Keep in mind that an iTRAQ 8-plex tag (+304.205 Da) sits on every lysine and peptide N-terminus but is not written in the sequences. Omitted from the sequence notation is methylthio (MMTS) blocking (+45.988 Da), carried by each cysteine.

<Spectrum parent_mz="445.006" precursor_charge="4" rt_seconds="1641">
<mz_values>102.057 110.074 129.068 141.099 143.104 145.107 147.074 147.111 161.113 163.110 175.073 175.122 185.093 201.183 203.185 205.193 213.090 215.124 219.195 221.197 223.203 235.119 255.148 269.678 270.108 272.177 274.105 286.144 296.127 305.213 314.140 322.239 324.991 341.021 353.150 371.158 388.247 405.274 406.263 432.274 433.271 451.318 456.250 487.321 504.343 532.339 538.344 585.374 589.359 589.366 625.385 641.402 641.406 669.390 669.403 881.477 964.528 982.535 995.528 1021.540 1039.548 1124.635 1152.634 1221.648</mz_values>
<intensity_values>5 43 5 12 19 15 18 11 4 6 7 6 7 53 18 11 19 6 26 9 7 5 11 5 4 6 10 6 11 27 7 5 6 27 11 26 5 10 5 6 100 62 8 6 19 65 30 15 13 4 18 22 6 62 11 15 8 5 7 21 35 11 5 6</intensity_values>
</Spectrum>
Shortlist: {"QVHPDTGISSK": "near certain, 99%"}
Formula: C63[13C]14H129N21[15N]2O24
Theoretical neutral mass: 1775.9991 Da
Matched intensity: 53%
Precursor neutral mass: 1775.995 Da
Order not shown by the fragments: P4-D5
Fragment ions:
y1	451.318
y2	538.344
y2++	269.678
y3	625.385
b1	433.271
b2	532.339
b3	669.403
b5	881.477
b6	982.535
b7	1039.548
b8	1152.634
b7-H2O	1021.540
b9-H2O	1221.648
a1	405.274
a2	504.343
a3	641.402
a8	1124.635
internal SS	175.073
internal HP	235.119
internal DTG	274.105
internal PDTG	371.158
imm. H	110.074
tag ion	305.213

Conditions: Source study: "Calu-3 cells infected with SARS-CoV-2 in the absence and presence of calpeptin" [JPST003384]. The biological material was derived from Homo sapiens. Experimental condition: strain: Calu-3; material: cells. Protease used: trypsin. Mass spectrometer used: TripleTOF 5600.